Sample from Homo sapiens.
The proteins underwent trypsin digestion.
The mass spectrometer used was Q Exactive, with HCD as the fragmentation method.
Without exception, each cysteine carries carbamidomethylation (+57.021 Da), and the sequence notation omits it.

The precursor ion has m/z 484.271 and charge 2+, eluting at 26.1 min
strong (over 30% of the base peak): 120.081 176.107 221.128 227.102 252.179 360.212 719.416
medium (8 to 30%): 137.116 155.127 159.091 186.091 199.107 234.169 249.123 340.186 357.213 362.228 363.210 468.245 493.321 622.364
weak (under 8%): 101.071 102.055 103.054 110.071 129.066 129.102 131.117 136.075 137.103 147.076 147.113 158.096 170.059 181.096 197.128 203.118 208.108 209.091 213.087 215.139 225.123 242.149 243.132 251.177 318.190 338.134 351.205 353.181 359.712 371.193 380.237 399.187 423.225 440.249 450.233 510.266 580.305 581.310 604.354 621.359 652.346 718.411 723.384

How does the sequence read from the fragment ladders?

The precursor is at m/z 484.271, its charge is 2+, and its neutral mass is 966.527 Da.

y series, C-terminal end first, starting from the mass of water plus a proton (19.018):
y1 155.127: +136.109 = K(+8.01)
y2 252.179: +97.052 = P
y3 380.237: +128.058 = Q
y4 493.321: +113.084 = L/I
y5 622.364: +129.043 = E
y6 719.416: +97.052 = P
From the end of the y ladder to the whole peptide (MH+): 248.12 = possibly F + T

The steps fix <248.12>PELQPK(+8.01), where a mass stands for residues that they leave open. I and L are not distinguished.

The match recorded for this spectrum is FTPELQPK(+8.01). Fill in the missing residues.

FT accounts for the 248.12 gap (calc. 248.116).
Its calculated mass is 966.527 Da, and the precursor gives 966.527.

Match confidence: confident, 99%
Ions assigned:
  101.071 imm. Q
  102.055 imm. E
  120.081 imm. F
  137.116 y1-H2O+
  155.127 y1+
  181.096 internal-TP-H2O
  199.107 internal-TP
  209.091 internal-PE-H2O
  215.139 internal-EL-CO
  221.128 a2+
  225.123 internal-EL-H2O
  227.102 internal-PE
  234.169 y2-H2O+
  242.149 internal-LQ
  243.132 internal-EL
  249.123 b2+
  252.179 y2+
  340.186 internal-PEL
  351.205 y6-H2O++
  353.181 internal-ELQ-H2O
  360.212 y6++
  362.228 y3-H2O+
  363.210 y3-NH3+
  371.193 internal-ELQ
  380.237 y3+
  468.245 internal-PELQ
  493.321 y4+
  604.354 y5-H2O+
  622.364 y5+
  719.416 y6+